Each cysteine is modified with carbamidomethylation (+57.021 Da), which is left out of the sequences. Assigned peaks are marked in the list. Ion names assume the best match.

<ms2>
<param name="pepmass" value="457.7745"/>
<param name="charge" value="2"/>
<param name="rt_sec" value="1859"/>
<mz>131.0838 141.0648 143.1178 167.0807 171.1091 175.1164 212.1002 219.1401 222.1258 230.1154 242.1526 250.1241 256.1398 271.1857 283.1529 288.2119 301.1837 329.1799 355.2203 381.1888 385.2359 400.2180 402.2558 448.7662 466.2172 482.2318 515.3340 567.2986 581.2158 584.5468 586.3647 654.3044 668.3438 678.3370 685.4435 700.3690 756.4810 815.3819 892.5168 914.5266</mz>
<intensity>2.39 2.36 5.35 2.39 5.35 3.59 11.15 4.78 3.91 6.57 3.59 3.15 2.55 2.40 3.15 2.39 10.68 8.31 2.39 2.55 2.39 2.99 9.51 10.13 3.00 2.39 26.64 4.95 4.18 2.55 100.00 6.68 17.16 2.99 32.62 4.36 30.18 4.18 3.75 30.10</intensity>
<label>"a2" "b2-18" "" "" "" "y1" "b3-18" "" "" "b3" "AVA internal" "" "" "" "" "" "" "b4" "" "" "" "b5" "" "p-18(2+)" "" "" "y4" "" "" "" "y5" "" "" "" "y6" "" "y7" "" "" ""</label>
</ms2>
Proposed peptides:
1. GTAVALNIR (99%)
Modifications: none
Formula: C39H71N13O12
Calculated monoisotopic mass: 913.5345 Da
Precursor mass error: -0.1 ppm
Share of listed intensity explained: 62%
Bonds covered: 5 of 8
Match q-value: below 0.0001
Taxon: Mus musculus

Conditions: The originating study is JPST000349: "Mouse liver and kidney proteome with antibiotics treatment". The sample material stems from Mus musculus. Proteins were proteolysed with trypsin. Acquired on TripleTOF 5600.